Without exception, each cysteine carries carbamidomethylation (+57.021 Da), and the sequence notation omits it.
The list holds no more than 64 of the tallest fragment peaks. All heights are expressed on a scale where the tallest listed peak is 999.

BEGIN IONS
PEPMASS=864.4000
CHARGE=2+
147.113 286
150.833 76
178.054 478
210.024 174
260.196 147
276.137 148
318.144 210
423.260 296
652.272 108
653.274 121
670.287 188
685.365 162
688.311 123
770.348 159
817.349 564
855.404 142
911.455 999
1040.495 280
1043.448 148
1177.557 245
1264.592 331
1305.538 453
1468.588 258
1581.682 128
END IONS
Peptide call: STFQSHEPEFDYLK
Confidence in the match: almost certain, 99%
Mods: none
Chemical formula: C79H110N18O26
Matched intensity: 87%
Precursor neutral mass: 1726.785 Da
Specificity: one end was not made by the enzyme
Order not shown by the fragments: S1-T2, F3-Q4, P8-E9, F10-D11
Fragment ions: y1 at 147.113; y2 at 260.196; int. FQ at 276.137; b3-18 at 318.144; y3 at 423.260; b11(2+) at 653.274; b6-18 at 670.287; y5 at 685.365; b6 at 688.311; y12(2+) at 770.348; b7 at 817.349; precursor-18(2+) at 855.404; y7 at 911.455; y8 at 1040.495; b9 at 1043.448; y9 at 1177.557; y10 at 1264.592; b11 at 1305.538; b12 at 1468.588; b13 at 1581.682

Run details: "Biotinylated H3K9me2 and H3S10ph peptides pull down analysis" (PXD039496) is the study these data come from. Sampled organism(s): Mus musculus. Sample conditions: strain: EGFP-SSC cell line; material: spermatogonial stem cell lysate; treatment: H3S10ph peptide bait; time: 48 h differentiation co-culture; extract: biotin-streptavidin peptide pull-down, on-bead digest. The protein sample was treated with trypsin for digestion. Which instrument? Orbitrap Fusion Lumos. Fragments with a clear isotope pattern were recalculated as singly charged ions.